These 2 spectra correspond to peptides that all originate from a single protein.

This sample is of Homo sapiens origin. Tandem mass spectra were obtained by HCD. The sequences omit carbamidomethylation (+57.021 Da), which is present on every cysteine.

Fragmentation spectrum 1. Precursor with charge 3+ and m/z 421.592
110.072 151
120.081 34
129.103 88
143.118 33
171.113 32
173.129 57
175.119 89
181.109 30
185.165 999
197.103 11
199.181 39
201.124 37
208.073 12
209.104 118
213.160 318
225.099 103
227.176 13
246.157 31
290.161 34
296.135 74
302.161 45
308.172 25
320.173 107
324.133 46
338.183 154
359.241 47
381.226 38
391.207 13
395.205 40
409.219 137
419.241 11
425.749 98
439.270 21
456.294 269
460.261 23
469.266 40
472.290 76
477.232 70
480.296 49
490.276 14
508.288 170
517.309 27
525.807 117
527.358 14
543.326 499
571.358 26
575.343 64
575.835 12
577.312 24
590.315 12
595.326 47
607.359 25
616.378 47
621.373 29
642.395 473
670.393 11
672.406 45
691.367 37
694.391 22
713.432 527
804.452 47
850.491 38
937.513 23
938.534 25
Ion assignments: 175.119 = y1 +R | 246.157 = y2 +A | 359.241 = y3 +L | 456.294 = y4 +P | 543.326 = y5 +S | 642.395 = y6 +V | 713.432 = y7 +A | 850.491 = y8 +H | 425.749 = y8(2+) | 469.266 = y9(2+) +S | 525.807 = y10(2+) +L | 575.343 = y11(2+) +V | 213.160 = b2 +IV | 621.373 = b6 | 439.270 = y4-NH3 | 460.261 = y9-H2O(2+) | 185.165 = a2 | 143.118 = int(AV-CO) | 171.113 = int(AV) | 173.129 = int(LS-CO) | 181.109 = int(HA-CO) | 197.103 = int(SH-CO) | 201.124 = int(LS) | 209.104 = int(HA) | 225.099 = int(SH) | 296.135 = int(SHA) | 308.172 = int(HAV) | 320.173 = int(LSH-H2O) | 338.183 = int(LSH) | 395.205 = int(SHAV) | 409.219 = int(LSHA) | 110.072 = imm(H)
Call: IVLSHAVSPLAR
Probability correct: 99%

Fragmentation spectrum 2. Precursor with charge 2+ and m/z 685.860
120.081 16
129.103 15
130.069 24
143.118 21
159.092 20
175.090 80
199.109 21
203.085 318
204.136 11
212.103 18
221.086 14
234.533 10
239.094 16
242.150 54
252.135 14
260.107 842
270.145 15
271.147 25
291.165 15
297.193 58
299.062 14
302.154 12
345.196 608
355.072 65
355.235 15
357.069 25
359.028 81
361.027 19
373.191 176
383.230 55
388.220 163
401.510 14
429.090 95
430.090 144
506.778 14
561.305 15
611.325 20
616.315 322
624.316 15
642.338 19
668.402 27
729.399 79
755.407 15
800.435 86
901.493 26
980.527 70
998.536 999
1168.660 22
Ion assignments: 204.136 = y2 +GK | 291.165 = y3 +S | 388.220 = y4 +P | 616.315 = y6 +PM | 729.399 = y7 +L | 800.435 = y8 +A | 901.493 = y9 +T | 998.536 = y10 +P | 203.085 = b2 +MA | 260.107 = b3 +G | 373.191 = b4 +L | 642.338 = b7 +PTA | 755.407 = b8 +L | 129.103 = y1-H2O | 980.527 = y10-H2O | 624.316 = b7-H2O | 175.090 = a2 | 345.196 = a4 | 199.109 = int(PT) | 242.150 = int(AGL) | 252.135 = int(PTA-H2O) | 270.145 = int(PTA) | 383.230 = int(LPTA) | 611.325 = int(PTALPM)
Call: MAGLPTALPMPSGK
Probability correct: 90%

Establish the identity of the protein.
Terminal nucleotidyltransferase 4A (TENT4A, Q5XG87).

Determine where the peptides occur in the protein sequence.
IVLSHAVSPLAR (509-520), MAGLPTALPMPSGK (644-657).

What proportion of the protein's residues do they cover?
3% (26 of 792 residues).